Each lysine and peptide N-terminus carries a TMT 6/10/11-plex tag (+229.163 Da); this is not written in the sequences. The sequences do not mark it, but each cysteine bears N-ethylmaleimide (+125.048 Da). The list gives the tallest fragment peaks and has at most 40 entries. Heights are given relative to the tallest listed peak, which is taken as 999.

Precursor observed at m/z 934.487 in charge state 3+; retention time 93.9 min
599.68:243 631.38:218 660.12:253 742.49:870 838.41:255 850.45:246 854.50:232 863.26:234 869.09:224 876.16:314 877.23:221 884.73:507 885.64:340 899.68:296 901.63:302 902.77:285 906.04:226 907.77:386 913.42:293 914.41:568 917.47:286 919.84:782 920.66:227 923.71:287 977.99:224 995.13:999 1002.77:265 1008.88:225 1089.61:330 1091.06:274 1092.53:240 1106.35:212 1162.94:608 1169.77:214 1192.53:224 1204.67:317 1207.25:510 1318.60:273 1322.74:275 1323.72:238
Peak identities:
y5: 838.41
y11^2+: 742.49
y14^2+ +QIN: 919.84
y16^2+ +CL: 1091.06
b4: 850.45
b8: 1318.60
b12^2+: 869.09
b7 or b18-H2O^2+: 1204.67
Candidate sequences:
1) DNYCLQINPASYINPDHLK | good
PTMs: only the fixed ones | Monoisotopic mass: 2800.4260 Da | Intensity explained: 24% | Backbone bonds with an ion: 6 of 18 | From protein: E3 ubiquitin-protein ligase Itchy (Itch, Q8C863)

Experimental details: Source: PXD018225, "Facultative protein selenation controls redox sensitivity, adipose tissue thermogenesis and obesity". Sampled organism(s): Mus musculus. Proteolysis was carried out with trypsin. Precursors were fragmented using CID; instrument: LTQ Orbitrap Velos. Fragment masses are of low resolution, good to about 0.5 m/z.